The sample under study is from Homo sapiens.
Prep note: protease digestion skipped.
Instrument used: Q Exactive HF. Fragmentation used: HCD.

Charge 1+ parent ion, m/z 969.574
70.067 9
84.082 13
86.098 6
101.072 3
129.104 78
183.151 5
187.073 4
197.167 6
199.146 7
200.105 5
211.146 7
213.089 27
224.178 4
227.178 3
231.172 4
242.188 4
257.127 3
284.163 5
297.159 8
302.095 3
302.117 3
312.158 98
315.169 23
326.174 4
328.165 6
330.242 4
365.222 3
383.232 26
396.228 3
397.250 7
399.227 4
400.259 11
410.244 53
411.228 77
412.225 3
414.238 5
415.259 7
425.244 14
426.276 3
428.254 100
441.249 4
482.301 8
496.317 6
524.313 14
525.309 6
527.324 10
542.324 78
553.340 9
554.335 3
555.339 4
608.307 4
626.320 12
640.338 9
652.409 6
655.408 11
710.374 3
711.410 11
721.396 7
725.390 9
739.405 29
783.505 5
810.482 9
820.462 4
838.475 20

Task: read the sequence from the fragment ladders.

The precursor is at m/z 969.574, its charge is 1+, and its neutral mass is 968.567 Da.

Stepping through the y ions from the C-terminus, beginning from water plus a proton (19.018):
y2 231.172: +212.154 = tentatively L/I + V, order unknown
y3 330.242: +99.070 = V
y5 542.324: +212.082 = tentatively D + P, order unknown
y6 655.408: +113.084 = L/I
y7 783.505: +128.097 = K
Intact peptide (MH+) less the final y ion: 186.07 = tentatively W, or A + D, or E + G, order unknown

In the b series, reading runs from the N-terminus and begins at a proton (1.007):
b(n) 187.073: +186.066 = tentatively W, or A + D, or E + G, order unknown
b(n) 315.169: +128.096 = K
b(n) 428.254: +113.085 = L/I
b(n) 525.309: +97.055 = P
b(n) 640.338: +115.029 = D
b(n) 739.405: +99.067 = V
b(n) 838.475: +99.070 = V
How far from the last b ion to MH+ minus water? 113.09 = L/I

Result: <gap 186.066>KLPDVVL, incomplete where a mass is shown. Read L as L or I.

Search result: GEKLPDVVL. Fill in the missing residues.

Gap 186.066 -> GE (186.064)
Total: 968.554 Da calculated, 968.567 Da from the precursor.

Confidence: 99%
Peak annotations: y_2 231.172 | y_3 330.242 | y_5 542.324 | y_6 655.408 | y_7 783.505 | b_2 187.073 | b_3 315.169 | b_4 428.254 | b_5 525.309 | b_6 640.338 | b_7 739.405 | b_8 838.475 | y_5-H2O 524.313 | b_4-H2O 410.244 | b_4-NH3 411.228 | b_7-H2O 721.396 | b_8-H2O 820.462 | a_4 400.259 | a_7 711.410 | a_8 810.482 | int. LP-CO 183.151 | int. VV 199.146 | int. LP 211.146 | int. PD 213.089 | int. KL 242.188 | int. PDV 312.158 | int. LPD 326.174 | int. LPDV 425.244 | immonium P 70.067 | immonium K-NH3 84.082 | immonium L/I 86.098 | b_4-NH3 iso1 412.225